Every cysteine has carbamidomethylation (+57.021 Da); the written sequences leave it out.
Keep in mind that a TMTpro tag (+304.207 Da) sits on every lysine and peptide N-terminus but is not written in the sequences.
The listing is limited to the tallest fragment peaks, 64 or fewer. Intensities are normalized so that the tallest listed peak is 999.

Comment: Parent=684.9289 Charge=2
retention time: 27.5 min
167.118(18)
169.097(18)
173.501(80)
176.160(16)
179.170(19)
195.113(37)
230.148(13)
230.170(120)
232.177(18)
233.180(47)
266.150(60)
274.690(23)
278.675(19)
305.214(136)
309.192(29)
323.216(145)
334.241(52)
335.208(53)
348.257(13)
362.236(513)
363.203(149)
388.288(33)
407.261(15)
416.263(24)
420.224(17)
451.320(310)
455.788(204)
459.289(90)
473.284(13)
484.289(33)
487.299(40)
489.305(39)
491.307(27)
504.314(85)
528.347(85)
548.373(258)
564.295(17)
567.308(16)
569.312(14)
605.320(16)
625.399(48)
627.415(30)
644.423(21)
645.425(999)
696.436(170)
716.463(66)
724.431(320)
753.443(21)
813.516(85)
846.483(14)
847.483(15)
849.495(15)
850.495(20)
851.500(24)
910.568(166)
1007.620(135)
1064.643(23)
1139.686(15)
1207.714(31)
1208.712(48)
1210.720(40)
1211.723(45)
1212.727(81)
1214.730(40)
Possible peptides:
* GPPPAPPK | 0.99
Elemental formula: C52[13C]14H107N11[15N]4O15
Share of listed intensity explained: 74%
Backbone bonds with an ion: 7 of 7
Annotated peaks:
  451.32 y1
  548.37 y2
  645.43 y3
  716.46 y4
  813.52 y5
  407.26 y5(2+)
  910.57 y6
  455.79 y6(2+)
  1007.62 y7
  504.31 y7(2+)
  362.24 b1
  459.29 b2
  724.43 b5
  627.42 y3-18
  334.24 a1
  528.35 a3
  696.44 a5
  167.12 internal-PP-28
  169.10 internal-PA
  195.11 internal-PP
  266.15 internal-PPA
  363.20 internal-PPPA
  305.21 whole tag

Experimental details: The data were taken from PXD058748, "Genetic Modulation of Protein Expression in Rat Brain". Species: Rattus norvegicus. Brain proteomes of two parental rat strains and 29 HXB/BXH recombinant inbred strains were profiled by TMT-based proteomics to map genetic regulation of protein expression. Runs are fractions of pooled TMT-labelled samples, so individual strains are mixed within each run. The sample: material: whole brain. Proteins were proteolysed with trypsin. Run on Orbitrap Fusion, fragmented with HCD.